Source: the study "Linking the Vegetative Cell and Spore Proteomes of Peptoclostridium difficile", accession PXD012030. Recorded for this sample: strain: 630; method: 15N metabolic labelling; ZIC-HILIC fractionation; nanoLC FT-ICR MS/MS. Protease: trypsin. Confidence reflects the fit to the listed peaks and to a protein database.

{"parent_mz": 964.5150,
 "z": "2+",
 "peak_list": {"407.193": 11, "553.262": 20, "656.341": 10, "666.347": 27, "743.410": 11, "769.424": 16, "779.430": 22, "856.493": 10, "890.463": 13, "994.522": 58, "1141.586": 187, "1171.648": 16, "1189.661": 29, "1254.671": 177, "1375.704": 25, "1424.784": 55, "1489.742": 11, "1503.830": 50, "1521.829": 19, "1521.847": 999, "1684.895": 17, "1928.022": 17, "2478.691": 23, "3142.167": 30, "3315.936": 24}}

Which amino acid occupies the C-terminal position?
Lysine (K)

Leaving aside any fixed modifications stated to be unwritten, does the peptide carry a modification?
No, nothing to report.

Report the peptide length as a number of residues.
A total of 17 residues.

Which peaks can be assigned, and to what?
b3 407.193, y5 553.262, b6-H2O 656.341, y6 666.347, b7-H2O 769.424, y7 779.430, y8-NH3 890.463, y9 994.522, y10 1141.586, y11 1254.671, y13 1424.784, y14-H2O 1503.830, y14 1521.829, y15 1684.895, precursor 1928.022

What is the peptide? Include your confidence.
DKYPGLIFSQILGYGEK
Match confidence: 0.99
Runners-up: none found